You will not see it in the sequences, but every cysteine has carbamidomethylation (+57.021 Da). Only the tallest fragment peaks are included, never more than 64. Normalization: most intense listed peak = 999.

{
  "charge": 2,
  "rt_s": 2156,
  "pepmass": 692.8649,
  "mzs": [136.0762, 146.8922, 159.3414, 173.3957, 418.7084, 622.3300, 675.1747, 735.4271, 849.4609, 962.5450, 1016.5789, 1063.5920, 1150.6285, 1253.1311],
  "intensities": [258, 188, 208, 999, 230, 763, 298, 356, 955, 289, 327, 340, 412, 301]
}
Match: YASTLNISFNVR
Est. probability: 99%
Next best: nothing close
Error: +0.4 ppm
Share of listed intensity explained: 51%
Backbone bonds with an ion: 5 of 11
Organism: Ferrimicrobium acidiphilum
Specificity: one end was not made by the enzyme
Order taken from the database: Y1-A2, N6-I7, S8-R12
Peak assignments:
Imm-Y 136.0762
y5 622.3300
y7 849.4609
y8 962.5450
y9 1063.5920
y10 1150.6285

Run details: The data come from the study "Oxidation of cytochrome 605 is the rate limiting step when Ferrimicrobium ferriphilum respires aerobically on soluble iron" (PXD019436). Sample source (organism): Ferrimicrobium acidiphilum DSM 19497. Sample conditions: run type: fraction series; strain: DSM 19497; material: cells; fraction: basic reverse phase fraction 04. The enzyme used for digestion was trypsin. Setup: Orbitrap Fusion, HCD.